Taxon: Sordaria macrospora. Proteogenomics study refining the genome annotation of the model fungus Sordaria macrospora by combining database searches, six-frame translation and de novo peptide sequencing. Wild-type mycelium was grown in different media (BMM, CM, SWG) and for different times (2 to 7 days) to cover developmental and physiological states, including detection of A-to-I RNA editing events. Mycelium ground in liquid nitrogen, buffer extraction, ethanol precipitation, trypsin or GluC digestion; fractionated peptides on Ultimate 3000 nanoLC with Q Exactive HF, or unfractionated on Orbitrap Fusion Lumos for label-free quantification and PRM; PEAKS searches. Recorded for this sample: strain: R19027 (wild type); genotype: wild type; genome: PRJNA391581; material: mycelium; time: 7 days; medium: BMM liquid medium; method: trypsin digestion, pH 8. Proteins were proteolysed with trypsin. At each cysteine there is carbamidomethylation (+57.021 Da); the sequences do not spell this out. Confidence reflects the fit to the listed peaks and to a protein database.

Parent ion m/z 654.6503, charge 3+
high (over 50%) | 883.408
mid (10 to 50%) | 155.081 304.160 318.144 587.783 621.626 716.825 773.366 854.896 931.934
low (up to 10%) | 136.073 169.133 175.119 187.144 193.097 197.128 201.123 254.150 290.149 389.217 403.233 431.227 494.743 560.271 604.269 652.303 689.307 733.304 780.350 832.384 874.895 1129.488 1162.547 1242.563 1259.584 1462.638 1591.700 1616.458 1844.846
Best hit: VPGYLEEWRVEGNEER (confidence 99%)
PTMs: none
Elemental formula: C86H128N24O29
Precursor mass error: +0.6 ppm
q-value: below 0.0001
Source protein: Flavin-nucleotide-binding protein (SMACR_03861, A0A8S8ZK57)
Protein's organism: Sordaria macrospora
Residues the ladder does not order: G12-E14
Peak annotations: {"Y immonium": 136.073, "internal PG": 155.081, "a2": 169.133, "y1": 175.119, "b2": 197.128, "b3": 254.150, "y2": 304.160, "internal PGY": 318.144, "internal PGYL": 431.227, "y8(2+)": 494.743, "internal PGYLE": 560.271, "y9(2+)": 587.783, "y5": 604.269, "y15(3+)": 621.626, "y10(2+)": 652.303, "internal PGYLEE": 689.307, "y11(2+)": 716.825, "y6": 733.304, "y12(2+)": 773.366, "y7": 832.384, "y13(2+)": 854.896, "y14-NH3(2+)": 874.895, "y14(2+)": 883.408, "y15(2+)": 931.934, "y15-H2O": 1844.846}